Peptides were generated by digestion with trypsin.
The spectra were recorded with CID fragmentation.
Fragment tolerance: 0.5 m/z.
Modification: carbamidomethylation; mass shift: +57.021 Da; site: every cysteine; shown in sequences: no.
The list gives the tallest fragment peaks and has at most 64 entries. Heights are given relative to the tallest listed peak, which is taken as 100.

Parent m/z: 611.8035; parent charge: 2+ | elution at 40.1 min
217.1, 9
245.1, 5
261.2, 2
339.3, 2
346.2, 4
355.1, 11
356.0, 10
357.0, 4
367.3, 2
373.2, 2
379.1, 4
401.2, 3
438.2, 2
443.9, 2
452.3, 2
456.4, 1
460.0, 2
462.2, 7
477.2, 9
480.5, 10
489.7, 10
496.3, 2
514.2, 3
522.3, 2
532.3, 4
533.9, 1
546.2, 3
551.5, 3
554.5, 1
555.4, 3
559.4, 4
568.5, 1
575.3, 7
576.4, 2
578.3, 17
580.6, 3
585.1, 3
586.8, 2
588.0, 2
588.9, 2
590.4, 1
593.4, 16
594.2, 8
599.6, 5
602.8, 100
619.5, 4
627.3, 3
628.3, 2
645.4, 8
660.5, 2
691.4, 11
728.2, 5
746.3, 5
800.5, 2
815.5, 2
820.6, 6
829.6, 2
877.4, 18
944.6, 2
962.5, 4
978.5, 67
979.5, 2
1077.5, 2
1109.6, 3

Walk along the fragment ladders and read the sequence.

The precursor ion at m/z 611.8035 carries charge 2+, so its neutral mass is 1221.592 Da.

The y-ion series, read from the C-terminus, with a start of 19.018 (water plus a proton):
y2 261.2: +242.2 = maybe E + L/I, or K/Q + N; order not shown
y4 477.2: +216.0 = maybe D + T, or E + S; order not shown
y5 578.3: +101.1 = T
y6 691.4: +113.1 = L/I
y7 820.6: +129.2 = E
y8 877.4: +56.8 = G
y9 978.5: +101.1 = T
y10 1109.6: +131.1 = M
Taking the last y ion from MH+ leaves 113.0 = L/I

b ladder (N-terminus first), start = proton (1.007):
b2 245.1: +244.1 = maybe D + E, or F + P, or L/I + M, or M(+15.99) + P; order not shown
b3 346.2: +101.1 = T
b? 532.3: +186.1 = maybe W, or A + D, or E + G, or S + V; order not shown
b? 645.4: +113.1 = L/I
b? 746.3: +100.9 = T
b? 962.5: +216.2 = maybe D + T, or E + S; order not shown
Gap from the last b ion to MH+ - H2O: 242.1 = maybe E + L/I, or K/Q + N; order not shown

Partial sequence: LMTGELT<216.2><242.2>. L stands for leucine or isoleucine, which have the same mass.

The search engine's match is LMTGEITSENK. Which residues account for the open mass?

216.2 = SE (calculated 216.075)
242.2 = NK (calculated 242.138)
Calculated mass 1221.591 Da; observed 1221.592 Da.

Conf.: firm, 99%
Annotated peaks:
m/z 602.8: precursor-H2O++
m/z 978.5: y9
m/z 877.4: y8
m/z 578.3: y5
m/z 691.4: y6
m/z 489.7: y9++
m/z 477.2: y4
m/z 217.1: a2
m/z 645.4: b6
m/z 820.6: y7
m/z 746.3: b7
m/z 245.1: b2
m/z 962.5: b9
m/z 346.2: b3
m/z 532.3: b5
m/z 555.4: y10++
m/z 627.3: b6-H2O
m/z 514.2: b5-H2O
m/z 1109.6: y10
m/z 979.5: y9 iso1
m/z 261.2: y2
m/z 628.3: b6-H2O iso1